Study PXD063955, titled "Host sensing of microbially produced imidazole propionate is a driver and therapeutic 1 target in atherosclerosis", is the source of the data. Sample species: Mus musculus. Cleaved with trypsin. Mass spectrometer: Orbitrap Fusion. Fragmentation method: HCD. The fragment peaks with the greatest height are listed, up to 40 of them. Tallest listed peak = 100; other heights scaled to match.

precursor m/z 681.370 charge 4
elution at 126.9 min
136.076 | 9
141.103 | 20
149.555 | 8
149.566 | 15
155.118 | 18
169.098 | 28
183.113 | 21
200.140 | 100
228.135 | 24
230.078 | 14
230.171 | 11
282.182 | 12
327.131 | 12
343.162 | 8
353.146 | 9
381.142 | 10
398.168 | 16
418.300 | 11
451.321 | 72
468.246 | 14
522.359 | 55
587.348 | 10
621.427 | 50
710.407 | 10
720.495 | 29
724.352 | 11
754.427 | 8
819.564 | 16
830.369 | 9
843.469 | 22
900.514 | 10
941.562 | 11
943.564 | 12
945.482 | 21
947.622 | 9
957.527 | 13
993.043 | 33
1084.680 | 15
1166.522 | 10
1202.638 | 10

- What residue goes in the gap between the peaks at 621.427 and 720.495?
  Observed 99.068, residue mass 99.068, matched to valine (V).

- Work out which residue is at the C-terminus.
  Lysine [K].

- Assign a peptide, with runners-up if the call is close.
  NIDNPAIADIYTEHAHQVVVAK[+304.2071]
Confidence: near certain

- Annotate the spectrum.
  Imm-Y 136.076 | internal PA-CO 141.103 | internal PA 169.098 | a2 200.140 | b2 228.135 | internal DN 230.078 | internal PAI 282.182 | internal DNP 327.131 | b3 343.162 | internal DNPA 398.168 | y1 451.321 | internal PAIAD 468.246 | y2 522.359 | y3 621.427 | y4 720.495 | y5 819.564 | y12++ 843.469 | y6 947.622 | y14++ 957.527 | y15++ 993.043 | y7 1084.680

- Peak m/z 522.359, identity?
  At m/z 522.359: y2, corresponding to the last 2 residues (AK), charge 1+.

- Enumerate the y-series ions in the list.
  y1, y2, y3, y4, y5, y6, y7, y12, y14 and y15.